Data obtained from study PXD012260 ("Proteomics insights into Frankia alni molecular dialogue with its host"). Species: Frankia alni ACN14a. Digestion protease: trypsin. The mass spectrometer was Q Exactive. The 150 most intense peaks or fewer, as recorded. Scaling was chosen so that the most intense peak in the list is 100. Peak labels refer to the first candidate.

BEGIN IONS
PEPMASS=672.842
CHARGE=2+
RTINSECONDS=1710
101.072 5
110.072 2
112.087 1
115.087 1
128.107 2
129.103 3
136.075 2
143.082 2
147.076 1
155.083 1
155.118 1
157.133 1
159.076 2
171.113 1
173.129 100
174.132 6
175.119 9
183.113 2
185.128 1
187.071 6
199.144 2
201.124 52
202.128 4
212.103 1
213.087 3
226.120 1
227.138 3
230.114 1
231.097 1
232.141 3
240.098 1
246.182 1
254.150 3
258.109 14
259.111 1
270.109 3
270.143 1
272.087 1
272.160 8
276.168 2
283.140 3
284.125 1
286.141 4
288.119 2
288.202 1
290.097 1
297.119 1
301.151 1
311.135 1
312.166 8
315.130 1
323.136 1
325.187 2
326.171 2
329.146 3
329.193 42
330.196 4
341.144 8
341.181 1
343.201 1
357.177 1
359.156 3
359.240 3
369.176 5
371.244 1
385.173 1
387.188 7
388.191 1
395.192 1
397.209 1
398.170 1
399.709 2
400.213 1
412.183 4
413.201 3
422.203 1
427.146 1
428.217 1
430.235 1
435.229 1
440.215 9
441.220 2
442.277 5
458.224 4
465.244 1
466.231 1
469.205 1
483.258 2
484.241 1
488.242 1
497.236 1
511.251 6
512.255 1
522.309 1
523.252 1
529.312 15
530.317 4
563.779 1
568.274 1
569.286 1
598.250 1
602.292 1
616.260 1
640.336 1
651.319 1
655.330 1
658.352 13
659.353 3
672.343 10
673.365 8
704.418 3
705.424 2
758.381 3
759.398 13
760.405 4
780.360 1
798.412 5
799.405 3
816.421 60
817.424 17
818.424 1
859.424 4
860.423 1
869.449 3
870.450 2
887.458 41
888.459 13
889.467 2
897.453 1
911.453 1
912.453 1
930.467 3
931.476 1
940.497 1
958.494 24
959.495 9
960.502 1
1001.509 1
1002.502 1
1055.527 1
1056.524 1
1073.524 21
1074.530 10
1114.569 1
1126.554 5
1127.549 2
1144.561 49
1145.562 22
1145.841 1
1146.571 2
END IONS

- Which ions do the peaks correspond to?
  112.087 = R-NH3 immonium, 115.087 = int AA-CO, 143.082 = int AA, 155.083 = int PG, 159.076 = int GT, 171.113 = int VA, 173.129 = a2, 174.132 = a2 isotope, 175.119 = y1, 183.113 = b2-H2O, 187.071 = int AD, 201.124 = b2, 202.128 = b2 isotope, 212.103 = int AGT-H2O, 230.114 = int AGT, 232.141 = y2, 254.150 = b3-H2O, 258.109 = int ADA, 259.111 = int ADA isotope, 270.109 = int GTE-H2O, 272.160 = b3, 286.141 = int VAD, 288.119 = int GTE, 301.151 = int AAGT, 312.166 = y3-NH3, 315.130 = int DAAG, 329.146 = int ADAA, 329.193 = y3, 330.196 = y3 isotope, 357.177 = int VADA, 359.156 = int AGTE, 369.176 = b4-H2O, 387.188 = b4, 388.191 = b4 isotope, 399.709 = y8-H2O^2, 400.213 = y8-H2O^2 isotope, 435.229 = y9-H2O^2, 440.215 = b5-H2O, 441.220 = b5-H2O isotope, 442.277 = y4, 458.224 = b5, 511.251 = b6-H2O, 512.255 = b6-H2O isotope, 529.312 = y5, 530.317 = y5 isotope, 563.779 = y12-H2O^2, 568.274 = b7-H2O, 640.336 = y6-H2O, 658.352 = y6, 659.353 = y6 isotope, 759.398 = y7, 760.405 = y7 isotope, 798.412 = y8-H2O, 816.421 = y8, 817.424 = y8 isotope, 818.424 = y8 2nd isotope, 869.449 = y9-H2O, 870.450 = y9-H2O isotope, 887.458 = y9, 888.459 = y9 isotope, 889.467 = y9 2nd isotope, 958.494 = y10, 959.495 = y10 isotope, 960.502 = y10 2nd isotope, 1073.524 = y11, 1074.530 = y11 isotope, 1126.554 = y12-H2O, 1127.549 = y12-H2O isotope, 1144.561 = y12, 1145.562 = y12 isotope, 1146.571 = y12 2nd isotope

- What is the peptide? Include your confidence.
  TVADAAGTESLPGR [secure]
Further peaks fit a co-eluting peptide: ETLAATGVNPDTR, 2+, precursor 672.84. Ions: 231.097 = b2, 276.168 = y2, 602.292 = y5, 758.381 = y7, 859.424 = y8, 930.467 = y9